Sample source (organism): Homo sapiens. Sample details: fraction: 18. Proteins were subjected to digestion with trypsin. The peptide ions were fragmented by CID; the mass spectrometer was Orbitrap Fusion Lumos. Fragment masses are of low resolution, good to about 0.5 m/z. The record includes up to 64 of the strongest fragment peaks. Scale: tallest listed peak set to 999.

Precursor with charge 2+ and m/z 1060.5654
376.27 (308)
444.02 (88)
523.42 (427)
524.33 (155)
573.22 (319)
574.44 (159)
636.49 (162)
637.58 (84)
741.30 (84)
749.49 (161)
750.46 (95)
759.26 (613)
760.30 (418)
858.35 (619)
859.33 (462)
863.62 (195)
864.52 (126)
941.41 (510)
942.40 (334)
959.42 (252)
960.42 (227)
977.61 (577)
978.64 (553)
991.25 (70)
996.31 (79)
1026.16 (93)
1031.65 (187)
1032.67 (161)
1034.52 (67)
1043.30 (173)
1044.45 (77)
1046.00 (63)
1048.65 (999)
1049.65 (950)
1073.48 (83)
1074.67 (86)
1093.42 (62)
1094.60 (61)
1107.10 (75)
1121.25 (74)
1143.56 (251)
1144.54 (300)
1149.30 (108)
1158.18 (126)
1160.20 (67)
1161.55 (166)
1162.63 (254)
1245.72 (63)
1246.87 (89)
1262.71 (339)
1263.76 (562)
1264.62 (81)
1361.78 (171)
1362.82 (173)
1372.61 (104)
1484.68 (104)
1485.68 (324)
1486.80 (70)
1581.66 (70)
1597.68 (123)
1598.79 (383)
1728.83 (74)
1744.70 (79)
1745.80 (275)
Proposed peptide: [Acetyl]-AGSDAEWVTIANNLLFK[TMT6plex], very high, 99%
PTMs: acetylation on the N-terminus and a TMT 6/10/11-plex tag on K17 | Explained intensity: 51% | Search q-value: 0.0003 | Protein: Centrosomal protein of 95 kDa (CEP95, Q96GE4) | Residues: 2-18 | Protein's organism: Homo sapiens | Observed mass: 2119.116 Da
Annotated peaks: 376.27 [y1], 523.42 [y2], 524.33 [y2 13C], 573.22 [b6], 636.49 [y3], 637.58 [y3 13C], 741.30 [b7-18], 749.49 [y4], 750.46 [y4 13C], 759.26 [b7], 858.35 [b8], 863.62 [y5], 864.52 [y5 13C], 941.41 [b9-18], 942.40 [b9-18 13C], 959.42 [b9], 977.61 [y6], 1031.65 [y7-17], 1048.65 [y7], 1143.56 [b11], 1245.72 [y9-17], 1262.71 [y9], 1361.78 [y10], 1362.82 [y10 13C], 1484.68 [b14], 1597.68 [b15], 1744.70 [b16]